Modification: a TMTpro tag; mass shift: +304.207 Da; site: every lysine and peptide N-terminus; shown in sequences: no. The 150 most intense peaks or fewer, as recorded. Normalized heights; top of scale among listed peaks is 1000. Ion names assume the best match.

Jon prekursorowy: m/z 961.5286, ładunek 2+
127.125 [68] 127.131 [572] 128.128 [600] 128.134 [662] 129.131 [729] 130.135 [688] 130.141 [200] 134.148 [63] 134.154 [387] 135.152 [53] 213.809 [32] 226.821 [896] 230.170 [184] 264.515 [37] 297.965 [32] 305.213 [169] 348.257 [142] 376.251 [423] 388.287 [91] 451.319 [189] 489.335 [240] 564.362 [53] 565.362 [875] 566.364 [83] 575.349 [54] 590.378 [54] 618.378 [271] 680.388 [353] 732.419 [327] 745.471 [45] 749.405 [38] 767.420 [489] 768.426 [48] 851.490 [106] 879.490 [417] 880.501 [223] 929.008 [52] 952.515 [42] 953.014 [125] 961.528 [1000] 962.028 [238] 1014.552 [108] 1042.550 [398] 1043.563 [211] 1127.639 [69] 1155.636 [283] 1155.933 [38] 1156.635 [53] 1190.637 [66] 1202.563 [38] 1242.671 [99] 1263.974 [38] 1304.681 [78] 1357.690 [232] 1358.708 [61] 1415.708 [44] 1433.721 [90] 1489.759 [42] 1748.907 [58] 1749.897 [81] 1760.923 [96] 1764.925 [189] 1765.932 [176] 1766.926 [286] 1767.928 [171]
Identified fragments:
y1 451.319
y2 565.362
y3 680.388
y4 767.420
y7 1190.637
y8 1304.681
y9 1433.721
b1 376.251
b2 489.335
b3 618.378
b4 732.419
b5 879.490
b6 1042.550
b7 1155.636
b8 1242.671
b9 1357.690
y4-H2O 749.405
y9-H2O 1415.708
a1 348.257
a3 590.378
a5 851.490
a6 1014.552
a7 1127.639
parent-H2O^2 952.515
parent-NH3^2 953.014
parent^2 961.528
tag ion 305.213
reporter ion 127.125
reporter ion 127.131
reporter ion 128.128
reporter ion 128.134
reporter ion 129.131
reporter ion 130.135
reporter ion 130.141
reporter ion 134.148
reporter ion 134.154
reporter ion 135.152
y2+i 566.364
y4+i 768.426
parent^2+i 962.028
b7+i 1156.635
Interpretation: AIENFYISN[Deamidated]NK
Conf.: 99%
Molecular formula: C75[13C]14H138N16[15N]4O26
Intensity explained: 78%
Bond coverage: 10 of 10
Measured neutral mass: 1921.043 Da

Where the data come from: For digestion, trypsin was used. What were the spectra measured on? Orbitrap Fusion Lumos.